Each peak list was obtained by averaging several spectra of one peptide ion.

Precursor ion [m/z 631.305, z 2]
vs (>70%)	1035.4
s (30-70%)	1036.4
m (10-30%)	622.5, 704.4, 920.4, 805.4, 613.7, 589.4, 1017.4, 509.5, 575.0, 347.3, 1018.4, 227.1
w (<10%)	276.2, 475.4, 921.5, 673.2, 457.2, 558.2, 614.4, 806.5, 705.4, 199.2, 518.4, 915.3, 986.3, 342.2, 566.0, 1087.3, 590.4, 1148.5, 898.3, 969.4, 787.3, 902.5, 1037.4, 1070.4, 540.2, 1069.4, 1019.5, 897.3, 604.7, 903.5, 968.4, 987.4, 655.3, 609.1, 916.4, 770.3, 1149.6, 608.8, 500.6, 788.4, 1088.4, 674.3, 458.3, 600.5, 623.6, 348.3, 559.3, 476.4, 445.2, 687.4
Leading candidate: ILDDTDNQATR (near certain, 99%)
Modified residues: none
Elemental formula: C50H84N16O22
Theoretical neutral mass: 1260.5946 Da
Share of listed intensity explained: 87%
Backbone bonds with an ion: 10 of 10
Protein match: Vitellogenin-1 (VTG1, P87498)
Residues: 1081-1091
Taxon: Gallus gallus
Stretches of unproven order: none
Fragment ions: 199.2: a2, 227.1: b2, 276.2: y2, 342.2: b3, 347.3: y3, 475.4: y4, 476.4: y4 iso1, 509.5: y9-H2O(2+), 518.4: y9(2+), 540.2: b5-H2O, 558.2: b5, 559.3: b5 iso1, 575.0: y10(2+), 589.4: y5, 590.4: y5 iso1, 622.5: parent-H2O(2+), 673.2: b6, 674.3: b6 iso1, 704.4: y6, 705.4: y6 iso1, 805.4: y7, 806.5: y7 iso1, 898.3: b8-NH3, 902.5: y8-H2O, 903.5: y8-H2O iso1, 915.3: b8, 916.4: b8 iso1, 920.4: y8, 921.5: y8 iso1, 969.4: b9-NH3, 986.3: b9, 987.4: b9 iso1, 1017.4: y9-H2O, 1018.4: y9-H2O iso1, 1035.4: y9, 1036.4: y9 iso1, 1069.4: b10-H2O, 1070.4: b10-NH3, 1087.3: b10, 1088.4: b10 iso1, 1148.5: y10, 1149.6: y10 iso1

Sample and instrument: Organism of origin: Gallus gallus. Fragmentation used: CID. Fragments were measured at unit resolution, so match them within 0.5 m/z.